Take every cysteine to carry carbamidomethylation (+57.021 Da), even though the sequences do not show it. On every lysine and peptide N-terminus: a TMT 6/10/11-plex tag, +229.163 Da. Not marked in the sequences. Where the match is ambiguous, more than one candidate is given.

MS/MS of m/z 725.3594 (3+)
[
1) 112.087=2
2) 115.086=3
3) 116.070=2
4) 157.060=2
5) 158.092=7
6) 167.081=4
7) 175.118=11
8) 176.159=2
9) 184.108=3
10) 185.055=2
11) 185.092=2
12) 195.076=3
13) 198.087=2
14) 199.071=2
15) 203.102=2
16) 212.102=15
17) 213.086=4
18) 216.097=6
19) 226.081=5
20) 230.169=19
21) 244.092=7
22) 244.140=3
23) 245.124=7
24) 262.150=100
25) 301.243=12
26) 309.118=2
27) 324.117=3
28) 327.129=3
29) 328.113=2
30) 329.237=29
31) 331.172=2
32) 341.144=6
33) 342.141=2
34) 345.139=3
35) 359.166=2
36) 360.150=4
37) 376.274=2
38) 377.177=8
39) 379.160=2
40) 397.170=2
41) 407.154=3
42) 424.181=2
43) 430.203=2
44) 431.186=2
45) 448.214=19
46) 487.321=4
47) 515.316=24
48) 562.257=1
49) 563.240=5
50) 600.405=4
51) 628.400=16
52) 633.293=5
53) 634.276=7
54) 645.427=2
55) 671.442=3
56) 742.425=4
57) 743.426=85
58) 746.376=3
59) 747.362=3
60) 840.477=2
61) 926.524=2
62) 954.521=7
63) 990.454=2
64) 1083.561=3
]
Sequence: VWLDPNETNEIAN[Deamidated]AN[Deamidated]SR
Chance of being right: 0.90
Not ruled out: VWLDPNETN[Deamidated]EIANAN[Deamidated]SR, 0.05
Same sequence; the site is what is uncertain.
Mods: deamidation on N13 and deamidation on N15
Intensity explained: 87%
Source protein: Large ribosomal subunit protein eL19 (RPL19, P84098)
Organism: Homo sapiens
Observed mass: 2173.056 Da
Order not fixed by the main ion series: N9-E10
Fragment annotation for the leading candidate:
112.087  imm(R-NH3)
158.092  y1-NH3
175.118  y1
184.108  int. PN-CO
185.092  int. DP-CO
212.102  int. PN
213.086  int. DP
216.097  y4-NH3²⁺
226.081  int. NE-H2O
230.169  tag ion
244.092  int. NE
244.140  y2-H2O
245.124  y2-NH3
262.150  y2
301.243  a1
327.129  int. DPN
329.237  b1
341.144  int. PNE
345.139  int. NET
359.166  y3-H2O
360.150  y3-NH3
377.177  y3
430.203  y4-H2O
431.186  y4-NH3
448.214  y4
487.321  a2
515.316  b2
563.240  y5
600.405  a3
628.400  b3
634.276  y6
743.426  b4
747.362  y7
840.477  b5
926.524  a6
954.521  b6
990.454  y9
1083.561  b7

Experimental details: This one is from Homo sapiens. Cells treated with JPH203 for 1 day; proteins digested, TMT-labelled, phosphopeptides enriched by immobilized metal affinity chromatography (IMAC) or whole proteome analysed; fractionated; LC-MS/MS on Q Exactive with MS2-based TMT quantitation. Recorded for this sample: strain: KKU-213; material: biliary tract cancer cells; extract: whole proteome. Proteins were proteolysed with trypsin. The mass spectrometer used for acquisition was Q Exactive.